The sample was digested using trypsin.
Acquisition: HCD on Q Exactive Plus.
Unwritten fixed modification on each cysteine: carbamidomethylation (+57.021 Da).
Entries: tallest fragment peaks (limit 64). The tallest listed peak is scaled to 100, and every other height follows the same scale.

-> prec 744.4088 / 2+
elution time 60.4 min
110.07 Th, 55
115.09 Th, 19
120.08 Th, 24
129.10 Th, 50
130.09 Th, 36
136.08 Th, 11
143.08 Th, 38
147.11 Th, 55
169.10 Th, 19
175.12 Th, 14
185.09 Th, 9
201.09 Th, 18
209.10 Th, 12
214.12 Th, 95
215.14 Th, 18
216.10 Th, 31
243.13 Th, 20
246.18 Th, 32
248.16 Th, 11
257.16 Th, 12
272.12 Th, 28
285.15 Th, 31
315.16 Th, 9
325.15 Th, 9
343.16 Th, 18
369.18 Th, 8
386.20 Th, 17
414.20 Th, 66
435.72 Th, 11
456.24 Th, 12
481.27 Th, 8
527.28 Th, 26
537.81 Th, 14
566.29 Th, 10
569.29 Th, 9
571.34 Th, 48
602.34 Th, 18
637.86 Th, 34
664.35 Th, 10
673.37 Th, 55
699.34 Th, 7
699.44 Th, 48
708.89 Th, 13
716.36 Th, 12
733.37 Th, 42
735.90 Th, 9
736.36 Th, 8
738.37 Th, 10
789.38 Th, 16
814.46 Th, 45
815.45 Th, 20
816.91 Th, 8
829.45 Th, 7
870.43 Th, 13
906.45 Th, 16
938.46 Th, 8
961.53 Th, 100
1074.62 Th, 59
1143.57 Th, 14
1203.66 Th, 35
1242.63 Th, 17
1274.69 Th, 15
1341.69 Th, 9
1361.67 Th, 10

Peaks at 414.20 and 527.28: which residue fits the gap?
For a gap of 113.08, the match is leucine or isoleucine (L/I), with residue mass 113.08.

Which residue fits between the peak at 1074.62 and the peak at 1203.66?
Observed difference: 129.04. Matching residue: glutamate (E). Residue mass: 129.04.

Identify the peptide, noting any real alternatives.
1. AAAAEIFDKPEVVK: confident, 99%

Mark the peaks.
  147.11 y1
  246.18 y2
  571.34 y5
  699.44 y6
  814.46 y7
  961.53 y8
  481.27 y8^2+
  1074.62 y9
  537.81 y9^2+
  1203.66 y10
  602.34 y10^2+
  1274.69 y11
  637.86 y11^2+
  673.37 y12^2+
  708.89 y13^2+
  143.08 b2
  214.12 b3
  285.15 b4
  414.20 b5
  527.28 b6
  789.38 b8
  1143.57 b11
  1242.63 b12
  1341.69 b13
  129.10 y1-H2O
  130.09 y1-NH3
  115.09 a2
  257.16 a4
  386.20 a5
  735.90 prec-NH3^2+
  201.09 internal-AE
  215.14 internal-EI-CO
  243.13 internal-EI
  272.12 internal-AAE
  343.16 internal-AAAE
  120.08 Imm-F

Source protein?
Glutamine synthetase (AXG93_1052s1080, A0A176VVX0), residues 109 to 122 (other genes whose proteins hold it: 1).

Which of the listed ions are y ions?
y1, y2, y5, y6, y7, y8, y9, y10, y11, y12 and y13.

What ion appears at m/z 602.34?
m/z 602.34 = y10^2+; the last 10 residues (EIFDKPEVVK), charge 2+.

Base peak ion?
The identity of the m/z 961.53 peak is y8: the last 8 residues (FDKPEVVK), charge 1+.